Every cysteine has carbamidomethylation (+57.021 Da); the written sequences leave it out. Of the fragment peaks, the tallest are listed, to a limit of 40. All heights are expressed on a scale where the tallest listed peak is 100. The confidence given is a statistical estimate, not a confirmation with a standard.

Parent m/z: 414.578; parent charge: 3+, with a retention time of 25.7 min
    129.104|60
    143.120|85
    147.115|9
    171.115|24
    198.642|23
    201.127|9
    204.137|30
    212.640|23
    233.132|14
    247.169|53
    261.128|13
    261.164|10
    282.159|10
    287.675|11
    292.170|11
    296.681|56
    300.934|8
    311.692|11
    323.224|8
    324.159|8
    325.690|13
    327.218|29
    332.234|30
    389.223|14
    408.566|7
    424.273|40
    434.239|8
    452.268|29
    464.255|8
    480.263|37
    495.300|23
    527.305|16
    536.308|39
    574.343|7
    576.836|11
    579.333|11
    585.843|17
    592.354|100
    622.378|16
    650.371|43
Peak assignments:
mz,ion
129.104,y1-H2O
143.120,a2
147.115,y1
171.115,b2
204.137,y2
212.640,b4++
233.132,int(PY-CO)
261.128,int(PY)
261.164,b5++
292.170,int(YK)
296.681,y5++
324.159,int(PPE)
325.690,b6++
327.218,b3
332.234,y3
389.223,int(PYK)
424.273,b4
480.263,int(RPPE)
495.300,y4
527.305,y9-H2O++
536.308,y9++
576.836,y10-H2O++
585.843,y10++
592.354,y5
622.378,a6
650.371,b6
Ranked matches: {"AVRPPEPYKGK": "99%"}
Formula: C57H92N16O15; Theoretical neutral mass: 1240.6928 Da; Explained intensity: 79%; Protein's organism: Brochothrix thermosphacta; Measured neutral mass: 1240.712 Da

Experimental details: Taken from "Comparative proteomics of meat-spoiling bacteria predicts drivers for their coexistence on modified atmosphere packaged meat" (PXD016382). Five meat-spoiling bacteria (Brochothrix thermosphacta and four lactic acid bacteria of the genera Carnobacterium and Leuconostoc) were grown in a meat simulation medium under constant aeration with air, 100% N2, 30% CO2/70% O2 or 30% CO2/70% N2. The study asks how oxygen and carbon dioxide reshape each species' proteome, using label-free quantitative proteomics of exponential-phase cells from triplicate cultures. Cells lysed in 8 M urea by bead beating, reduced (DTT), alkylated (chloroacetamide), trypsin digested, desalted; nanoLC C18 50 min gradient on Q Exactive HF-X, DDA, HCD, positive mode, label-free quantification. The proteins had been digested by trypsin. Instrument: Q Exactive HF-X; fragmentation: HCD.